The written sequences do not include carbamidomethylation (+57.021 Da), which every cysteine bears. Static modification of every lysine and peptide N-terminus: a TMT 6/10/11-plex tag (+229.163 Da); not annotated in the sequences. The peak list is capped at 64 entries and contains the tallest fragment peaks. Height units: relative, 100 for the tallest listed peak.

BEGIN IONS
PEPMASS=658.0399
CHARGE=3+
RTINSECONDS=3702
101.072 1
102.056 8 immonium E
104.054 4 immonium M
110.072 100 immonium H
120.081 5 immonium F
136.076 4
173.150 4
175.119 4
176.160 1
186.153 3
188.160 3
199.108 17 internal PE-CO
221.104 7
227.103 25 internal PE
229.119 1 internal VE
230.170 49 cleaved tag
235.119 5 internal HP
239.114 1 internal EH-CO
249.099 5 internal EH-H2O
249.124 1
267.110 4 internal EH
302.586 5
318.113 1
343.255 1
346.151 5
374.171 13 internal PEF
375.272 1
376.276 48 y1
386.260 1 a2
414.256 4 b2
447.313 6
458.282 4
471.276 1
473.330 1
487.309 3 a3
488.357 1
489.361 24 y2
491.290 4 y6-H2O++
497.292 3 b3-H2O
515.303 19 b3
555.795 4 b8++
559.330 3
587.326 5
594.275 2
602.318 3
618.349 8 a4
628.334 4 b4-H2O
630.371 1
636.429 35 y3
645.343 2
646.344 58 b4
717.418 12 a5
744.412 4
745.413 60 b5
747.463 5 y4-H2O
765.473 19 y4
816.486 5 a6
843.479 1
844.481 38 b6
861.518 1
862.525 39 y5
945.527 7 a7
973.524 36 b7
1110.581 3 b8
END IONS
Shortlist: {"PSTMVVEHPEFLK": 0.99}
Molecular formula: C85[13C]8H148N18[15N]2O24S | Matched intensity: 90% | Bond coverage: 11 of 12 | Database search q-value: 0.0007 | From protein: Gelsolin (Gsn, P13020) | Residues: 47-59 | Taxon: Mus musculus | Observed mass: 1971.098 Da

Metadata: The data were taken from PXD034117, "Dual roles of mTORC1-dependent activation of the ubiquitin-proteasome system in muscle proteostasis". The sample was taken from Mus musculus. Conditions of this sample: material: skeletal muscle. Digestion of the proteins employed trypsin. The peptides were measured on Q Exactive HF.